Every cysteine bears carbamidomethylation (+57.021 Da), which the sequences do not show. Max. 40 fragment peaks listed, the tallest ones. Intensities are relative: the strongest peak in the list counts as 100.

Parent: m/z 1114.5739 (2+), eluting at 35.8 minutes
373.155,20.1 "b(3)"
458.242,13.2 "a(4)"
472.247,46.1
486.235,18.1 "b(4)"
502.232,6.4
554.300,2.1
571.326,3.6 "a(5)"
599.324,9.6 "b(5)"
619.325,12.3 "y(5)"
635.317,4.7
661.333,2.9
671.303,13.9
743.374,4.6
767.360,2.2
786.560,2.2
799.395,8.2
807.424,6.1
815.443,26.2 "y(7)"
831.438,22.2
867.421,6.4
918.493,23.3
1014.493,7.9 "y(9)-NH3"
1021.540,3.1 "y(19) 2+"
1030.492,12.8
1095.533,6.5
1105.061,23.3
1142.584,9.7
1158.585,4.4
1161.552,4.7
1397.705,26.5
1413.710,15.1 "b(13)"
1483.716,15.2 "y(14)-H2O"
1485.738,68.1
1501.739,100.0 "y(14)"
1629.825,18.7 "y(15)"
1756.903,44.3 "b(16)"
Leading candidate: WADIIKP[Oxidation]GSVNTDPVFPNNK, 30%; alternatively WADIIKPGSVNTDP[Oxidation]VFPNNK, 10%

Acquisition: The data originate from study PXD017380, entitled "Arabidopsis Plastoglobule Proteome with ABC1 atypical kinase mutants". The biological source of the sample is Arabidopsis thaliana. Conditions of this sample: strain: Col-0; time: 2.5 weeks growth; medium: soil, 16 hour photoperiod. Enzyme: trypsin. The mass spectrometer used for acquisition was Q Exactive.